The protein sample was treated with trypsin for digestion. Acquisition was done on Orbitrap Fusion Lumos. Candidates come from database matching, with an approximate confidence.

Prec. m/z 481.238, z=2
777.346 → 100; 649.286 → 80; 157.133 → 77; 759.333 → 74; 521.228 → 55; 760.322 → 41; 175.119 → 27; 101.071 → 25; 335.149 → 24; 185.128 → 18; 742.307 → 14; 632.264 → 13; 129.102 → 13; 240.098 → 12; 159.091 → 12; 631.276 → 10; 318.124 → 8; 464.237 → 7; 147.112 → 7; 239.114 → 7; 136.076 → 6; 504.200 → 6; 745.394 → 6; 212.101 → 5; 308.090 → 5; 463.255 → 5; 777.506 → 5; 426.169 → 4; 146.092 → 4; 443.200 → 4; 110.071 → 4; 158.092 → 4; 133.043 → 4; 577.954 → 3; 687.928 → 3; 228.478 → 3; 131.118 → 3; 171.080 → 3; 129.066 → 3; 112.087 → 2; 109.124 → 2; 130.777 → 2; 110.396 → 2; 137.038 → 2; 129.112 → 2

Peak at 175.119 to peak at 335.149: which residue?
The peaks are 160.030 apart, matching cysteine (C) with carbamidomethylation with residue mass 160.031.

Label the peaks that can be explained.
175.119 is y1 | 335.149 is y2 | 521.228 is y3 | 649.286 is y4 | 777.346 is y5 | 185.128 is b2 | 158.092 is y1-NH3 | 318.124 is y2-NH3 | 504.200 is y3-NH3 | 631.276 is y4-H2O | 632.264 is y4-NH3 | 760.322 is y5-NH3 | 157.133 is a2 | 443.200 is int. QQW | 101.071 is imm. Q | 112.087 is imm. R-NH3 | 129.112 is imm. R | 133.043 is imm. C(cam) | 159.091 is imm. W

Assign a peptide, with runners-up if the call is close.
ALQQWC(+57.02)R - 99%

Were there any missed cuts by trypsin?
None present.

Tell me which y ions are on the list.
y1, y2, y3, y4 and y5.

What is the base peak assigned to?
Ion: y5. m/z: 777.346. Corresponds to the last 5 residues (QQWCR), charge 1+.